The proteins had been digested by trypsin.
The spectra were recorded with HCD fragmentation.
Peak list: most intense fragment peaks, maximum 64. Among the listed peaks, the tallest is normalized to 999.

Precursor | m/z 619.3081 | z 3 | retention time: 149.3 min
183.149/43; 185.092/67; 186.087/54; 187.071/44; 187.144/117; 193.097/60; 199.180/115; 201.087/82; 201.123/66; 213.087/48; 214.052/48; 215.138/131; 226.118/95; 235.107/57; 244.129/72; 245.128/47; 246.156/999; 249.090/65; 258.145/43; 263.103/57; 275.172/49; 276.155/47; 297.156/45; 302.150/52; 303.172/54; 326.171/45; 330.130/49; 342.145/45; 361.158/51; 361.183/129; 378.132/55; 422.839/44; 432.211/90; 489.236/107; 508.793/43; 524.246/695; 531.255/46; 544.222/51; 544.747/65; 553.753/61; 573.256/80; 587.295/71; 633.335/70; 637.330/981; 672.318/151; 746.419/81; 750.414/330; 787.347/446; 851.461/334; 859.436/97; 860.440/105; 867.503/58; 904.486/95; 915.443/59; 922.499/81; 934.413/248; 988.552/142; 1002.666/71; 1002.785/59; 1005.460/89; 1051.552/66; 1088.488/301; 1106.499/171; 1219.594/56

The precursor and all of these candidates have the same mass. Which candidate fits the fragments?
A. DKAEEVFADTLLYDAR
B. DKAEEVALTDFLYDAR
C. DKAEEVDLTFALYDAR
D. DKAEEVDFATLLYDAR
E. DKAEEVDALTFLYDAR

D = DKAEEVDFATLLYDAR. The number of matched b and y ions is 13 for A, 8 for B, 9 for C, 16 for D and 9 for E.

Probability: 99%
Ions assigned: 187.071 = int(DA) | 187.144 = int(TL-CO) | 201.087 = int(AE) | 215.138 = int(TL) | 226.118 = b2-H2O+ | 235.107 = int(DF-CO) | 244.129 = b2+ | 246.156 = y2+ | 263.103 = int(DF) | 297.156 = b3-H2O+ | 330.130 = int(AEE) | 361.183 = y3+ | 524.246 = y4+ | 544.747 = b10-H2O++ | 553.753 = b10++ | 573.256 = b5+ | 633.335 = y11-H2O++ | 637.330 = y5+ | 672.318 = b6+ | 750.414 = y6+ | 787.347 = b7+ | 851.461 = y7+ | 904.486 = y8-H2O+ | 922.499 = y8+ | 934.413 = b8+ | 1005.460 = b9+ | 1051.552 = y9-H2O+ | 1088.488 = b10-H2O+ | 1106.499 = b10+ | 1219.594 = b11+